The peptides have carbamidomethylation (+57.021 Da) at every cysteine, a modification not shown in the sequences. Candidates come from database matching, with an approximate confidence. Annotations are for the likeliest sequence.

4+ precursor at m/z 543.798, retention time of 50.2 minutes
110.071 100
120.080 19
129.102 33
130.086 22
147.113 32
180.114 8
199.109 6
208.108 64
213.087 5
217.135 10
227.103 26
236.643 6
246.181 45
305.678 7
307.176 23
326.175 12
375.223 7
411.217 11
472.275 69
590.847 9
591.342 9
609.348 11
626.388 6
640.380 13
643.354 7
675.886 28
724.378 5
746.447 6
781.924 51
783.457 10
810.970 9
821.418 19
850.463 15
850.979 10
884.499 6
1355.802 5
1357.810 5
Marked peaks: Imm-H 110.071, Imm-F 120.080, y(1)-H2O 129.102, y(1)-NH3 130.086, y(1) 147.113, internal-PE-CO 199.109, internal-PD 213.087, internal-PE 227.103, y(4)^2 236.643, y(2) 246.181, y(3) 375.223, y(7)^2 411.217, y(4) 472.275, y(5) 609.348, y(7) 821.418
Ranked matches:
1. [-17.0265]-QPVPFGLVRFGVAPDHPEVK | 90%
Calculated mass: 2171.1528 Da
Explained intensity: 56%
Bonds covered: 6 of 19
Taxon: Homo sapiens
Order not fixed by the main ion series: Q1-A13, P14-D15

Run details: Source organism: Homo sapiens. The digestion used trypsin. How were the ions fragmented? By HCD.